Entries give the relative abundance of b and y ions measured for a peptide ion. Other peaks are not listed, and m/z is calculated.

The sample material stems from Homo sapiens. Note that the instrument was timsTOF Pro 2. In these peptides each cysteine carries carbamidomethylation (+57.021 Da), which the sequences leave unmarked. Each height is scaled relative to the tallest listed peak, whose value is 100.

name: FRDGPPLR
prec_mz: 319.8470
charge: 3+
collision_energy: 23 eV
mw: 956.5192
Mz: [287.1426, 288.2030, 304.1768, 385.2558, 419.2037, 476.2252, 482.3085, 573.2780]
rel: [62, 62, 17, 70, 38, 100, 71, 32]
label: ["b5²⁺", "y2", "b2", "y3", "b3", "b4", "y4", "b5"]

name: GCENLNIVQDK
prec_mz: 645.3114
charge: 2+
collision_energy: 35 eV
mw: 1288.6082
Mz: [262.1397, 390.1983, 461.1449, 489.2668, 574.2290, 602.3508, 688.2719, 716.3937, 829.4778, 943.5207, 1072.5634]
rel: [34, 93, 87, 100, 57, 23, 10, 30, 40, 31, 25]
label: ["y2", "y3", "b4", "y4", "b5", "y5", "b6", "y6", "y7", "y8", "y9"]

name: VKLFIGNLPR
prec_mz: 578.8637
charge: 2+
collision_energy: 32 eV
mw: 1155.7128
Mz: [228.1707, 272.1717, 341.2547, 488.3231, 556.3202, 669.4042, 816.4727, 929.5567, 1057.6517]
rel: [13, 34, 60, 33, 100, 40, 12, 61, 12]
label: ["b2", "y2", "b3", "b4", "y5", "y6", "y7", "y8", "y9"]

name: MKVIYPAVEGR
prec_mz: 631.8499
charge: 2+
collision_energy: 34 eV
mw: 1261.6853
Mz: [260.1427, 359.2112, 472.2952, 531.2885, 628.3413, 635.3585, 791.4046, 904.4887, 1003.5571]
rel: [46, 45, 45, 33, 100, 36, 70, 31, 37]
label: ["b2", "b3", "b4", "y5", "y6", "b5", "y7", "y8", "y9"]

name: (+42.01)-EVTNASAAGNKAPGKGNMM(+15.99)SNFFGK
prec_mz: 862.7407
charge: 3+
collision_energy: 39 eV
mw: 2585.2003
Mz: [557.2566, 715.3257, 715.8314, 751.3500, 786.3629, 846.3815, 900.9296, 936.4482, 971.9667, 1015.4828, 1051.0013, 1158.5466, 1430.6555, 1501.6926]
rel: [38, 34, 53, 84, 41, 90, 85, 14, 14, 69, 49, 100, 47, 51]
label: ["b5", "b7", "y13²⁺", "y14²⁺", "b8", "y7", "y17²⁺", "y18²⁺", "y19²⁺", "y20²⁺", "y21²⁺", "y23²⁺", "y13", "y14"]

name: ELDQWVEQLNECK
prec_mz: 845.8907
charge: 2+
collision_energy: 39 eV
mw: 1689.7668
Mz: [243.1339, 307.1435, 358.1609, 436.1860, 486.2195, 550.2289, 663.3130, 672.2988, 771.3672, 791.3716, 900.4098, 920.4142, 1019.4826, 1028.4684, 1141.5524, 1205.5619, 1333.6205, 1384.6379, 1448.6475]
rel: [29, 60, 20, 83, 56, 92, 57, 69, 48, 80, 45, 100, 88, 22, 10, 47, 35, 18, 21]
label: ["b2", "y2", "b3", "y3", "b4", "y4", "y5", "b5", "b6", "y6", "b7", "y7", "y8", "b8", "b9", "y9", "y10", "b11", "y11"]

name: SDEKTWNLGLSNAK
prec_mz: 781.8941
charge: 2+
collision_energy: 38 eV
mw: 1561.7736
Mz: [332.1088, 332.1928, 419.2249, 460.2038, 532.3090, 561.2515, 589.3304, 702.4145, 747.3308, 816.4574, 974.4578, 1002.5367, 1103.5844, 1144.5634]
rel: [39, 18, 32, 47, 38, 72, 88, 58, 17, 62, 67, 51, 100, 76]
label: ["b3", "y3", "y4", "b4", "y5", "b5", "y6", "y7", "b6", "y8", "b8", "y9", "y10", "b10"]

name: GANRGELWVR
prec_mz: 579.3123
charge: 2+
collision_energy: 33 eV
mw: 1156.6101
Mz: [399.2099, 456.2314, 460.2667, 573.3508, 585.2739, 698.3580, 702.3933, 759.4148, 884.4373, 983.5057, 1029.5588]
rel: [51, 39, 57, 100, 83, 40, 41, 75, 23, 11, 36]
label: ["b4", "b5", "y3", "y4", "b6", "b7", "y5", "y6", "b8", "b9", "y8"]

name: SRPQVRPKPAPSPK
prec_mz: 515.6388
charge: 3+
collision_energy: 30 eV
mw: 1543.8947
Mz: [244.1656, 411.2476, 469.2518, 475.2881, 523.8145, 559.3331, 602.8617, 607.8594, 651.3755, 651.3881, 724.4213]
rel: [100, 8, 35, 20, 27, 65, 45, 28, 40, 25, 8]
label: ["y2", "y8²⁺", "b4", "b8²⁺", "b9²⁺", "b10²⁺", "y11²⁺", "b11²⁺", "b12²⁺", "y12²⁺", "b6"]

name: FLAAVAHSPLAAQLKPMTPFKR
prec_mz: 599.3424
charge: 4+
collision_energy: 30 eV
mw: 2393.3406
Mz: [261.1598, 332.1969, 390.2153, 403.2340, 438.7416, 450.2823, 504.2873, 539.8058, 547.3351, 575.3244, 648.3828, 658.8790, 750.9396, 779.4233, 797.4305, 799.4660, 842.9820, 876.4760, 911.5115, 947.0300, 996.5642, 1117.6550, 1245.7136, 1316.7507]
rel: [32, 34, 13, 79, 52, 11, 26, 46, 11, 11, 26, 13, 44, 13, 13, 56, 31, 100, 71, 72, 49, 68, 41, 26]
label: ["b2", "b3", "y6²⁺", "b4", "y7²⁺", "y3", "b10²⁺", "b11²⁺", "y4", "b12²⁺", "y5", "y11²⁺", "y13²⁺", "y6", "b8", "y14²⁺", "y15²⁺", "y7", "y16²⁺", "y17²⁺", "y18²⁺", "y9", "y10", "y11"]

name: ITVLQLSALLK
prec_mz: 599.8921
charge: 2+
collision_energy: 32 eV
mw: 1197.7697
Mz: [314.2074, 373.2809, 444.3181, 531.3501, 644.4341, 755.4662, 772.4927, 885.5768, 984.6452, 1085.6929]
rel: [18, 30, 32, 63, 100, 68, 99, 29, 27, 42]
label: ["b3", "y3", "y4", "y5", "y6", "b7", "y7", "y8", "y9", "y10"]

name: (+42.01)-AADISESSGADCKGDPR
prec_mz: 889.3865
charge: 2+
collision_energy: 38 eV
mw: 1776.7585
Mz: [272.1717, 300.1190, 413.2031, 444.2201, 500.2351, 572.3151, 629.2777, 716.3098, 732.3458, 847.3727, 918.4098, 975.4313, 1062.4633, 1149.4954, 1206.4579, 1278.5380, 1365.5699, 1391.5743, 1506.6013]
rel: [83, 53, 39, 26, 18, 22, 21, 31, 32, 32, 49, 38, 33, 8, 7, 28, 33, 6, 100]
label: ["y2", "b3", "b4", "y4", "b5", "y5", "b6", "b7", "y6", "y7", "y8", "y9", "y10", "y11", "b12", "y12", "y13", "b14", "b15"]

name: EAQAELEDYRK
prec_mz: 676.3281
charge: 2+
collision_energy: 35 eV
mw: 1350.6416
Mz: [303.2139, 329.1456, 400.1827, 466.2773, 529.2253, 581.3042, 642.3093, 710.3468, 823.4308, 952.4734, 1023.5106, 1151.5691]
rel: [6, 12, 93, 99, 35, 29, 26, 100, 41, 35, 24, 16]
label: ["y2", "b3", "b4", "y3", "b5", "y4", "b6", "y5", "y6", "y7", "y8", "y9"]

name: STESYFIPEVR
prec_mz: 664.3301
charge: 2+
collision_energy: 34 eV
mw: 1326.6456
Mz: [274.1874, 318.1296, 403.2299, 405.1616, 500.2827, 568.2249, 613.3668, 715.2933, 760.4352, 828.3774, 923.4985, 1010.5306, 1139.5731, 1240.6208]
rel: [11, 11, 4, 14, 100, 4, 40, 5, 49, 4, 30, 10, 18, 4]
label: ["y2", "b3", "y3", "b4", "y4", "b5", "y5", "b6", "y6", "b7", "y7", "y8", "y9", "y10"]